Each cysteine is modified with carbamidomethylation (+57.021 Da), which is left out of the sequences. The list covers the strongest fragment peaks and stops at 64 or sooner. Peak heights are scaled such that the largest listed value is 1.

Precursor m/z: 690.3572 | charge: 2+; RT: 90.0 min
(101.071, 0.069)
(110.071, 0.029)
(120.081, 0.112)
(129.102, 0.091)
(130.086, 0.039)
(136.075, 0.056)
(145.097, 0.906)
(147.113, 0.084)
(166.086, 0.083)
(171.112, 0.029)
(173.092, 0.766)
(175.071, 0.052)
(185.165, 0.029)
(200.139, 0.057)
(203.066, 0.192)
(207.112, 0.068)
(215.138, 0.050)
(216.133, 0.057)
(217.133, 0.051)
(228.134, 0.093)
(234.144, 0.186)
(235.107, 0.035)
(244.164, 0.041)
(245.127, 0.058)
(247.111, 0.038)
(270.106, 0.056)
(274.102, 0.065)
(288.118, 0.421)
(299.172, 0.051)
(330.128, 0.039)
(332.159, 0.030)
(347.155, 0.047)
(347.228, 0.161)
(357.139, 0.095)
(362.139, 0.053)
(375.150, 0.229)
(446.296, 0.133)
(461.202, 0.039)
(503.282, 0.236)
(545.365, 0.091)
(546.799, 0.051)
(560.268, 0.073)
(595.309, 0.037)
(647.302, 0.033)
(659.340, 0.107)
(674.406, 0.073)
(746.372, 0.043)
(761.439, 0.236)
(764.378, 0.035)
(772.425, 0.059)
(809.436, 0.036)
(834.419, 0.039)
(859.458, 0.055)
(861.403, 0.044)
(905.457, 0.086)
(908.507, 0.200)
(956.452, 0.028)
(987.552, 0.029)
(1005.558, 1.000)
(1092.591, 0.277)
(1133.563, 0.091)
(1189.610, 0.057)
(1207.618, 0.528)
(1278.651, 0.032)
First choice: TADSPFSEVVLSK
P(correct): 0.99
Modifications: none | Theoretical neutral mass: 1378.6980 Da | Mass error: +1.3 ppm | Explained intensity: 85% | Bond coverage: 12 of 12 | Measured neutral mass: 1378.700 Da | Order not fixed by the main ion series: none
Fragment matches:
(101.071, 0.069) = n/a
(110.071, 0.029) = n/a
(120.081, 0.112) = imm(F)
(129.102, 0.091) = y1-18
(130.086, 0.039) = y1-17
(136.075, 0.056) = n/a
(145.097, 0.906) = a2
(147.113, 0.084) = y1
(166.086, 0.083) = n/a
(171.112, 0.029) = n/a
(173.092, 0.766) = b2
(175.071, 0.052) = int DS-28
(185.165, 0.029) = n/a
(200.139, 0.057) = n/a
(203.066, 0.192) = int DS
(207.112, 0.068) = int FS-28
(215.138, 0.050) = n/a
(216.133, 0.057) = y2-18
(217.133, 0.051) = int PF-28
(228.134, 0.093) = n/a
(234.144, 0.186) = y2
(235.107, 0.035) = int FS
(244.164, 0.041) = n/a
(245.127, 0.058) = int PF
(247.111, 0.038) = n/a
(270.106, 0.056) = b3-18
(274.102, 0.065) = int ADS
(288.118, 0.421) = b3
(299.172, 0.051) = n/a
(330.128, 0.039) = n/a
(332.159, 0.030) = int SPF
(347.155, 0.047) = a4
(347.228, 0.161) = y3
(357.139, 0.095) = b4-18
(362.139, 0.053) = n/a
(375.150, 0.229) = b4
(446.296, 0.133) = y4
(461.202, 0.039) = int PFSE
(503.282, 0.236) = y9^2+
(545.365, 0.091) = y5
(546.799, 0.051) = y10^2+
(560.268, 0.073) = int PFSEV
(595.309, 0.037) = y11-18^2+
(647.302, 0.033) = n/a
(659.340, 0.107) = int PFSEVV
(674.406, 0.073) = y6
(746.372, 0.043) = n/a
(761.439, 0.236) = y7
(764.378, 0.035) = n/a
(772.425, 0.059) = n/a
(809.436, 0.036) = n/a
(834.419, 0.039) = n/a
(859.458, 0.055) = n/a
(861.403, 0.044) = n/a
(905.457, 0.086) = n/a
(908.507, 0.200) = y8
(956.452, 0.028) = n/a
(987.552, 0.029) = y9-18
(1005.558, 1.000) = y9
(1092.591, 0.277) = y10
(1133.563, 0.091) = n/a
(1189.610, 0.057) = y11-18
(1207.618, 0.528) = y11
(1278.651, 0.032) = y12
Looks chimeric with: VM(ox)DLADLDSLSGK (2+), giving 247.111 b2, 362.139 b3, 834.419 y8, 905.457 y9, 1133.563 y11

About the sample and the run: FASP (pure cultures, matrix 1) or S-Trap (matrices 2, 3) lysis and tryptic digestion, C18 desalting; peptides mixed at defined ratios; 1 µg on 75 cm C18 nanoLC, 140 min gradient, Orbitrap Exploris 480 DDA top15. The digest was prepared with trypsin. Fragmentation: HCD; instrument: Orbitrap Exploris 480.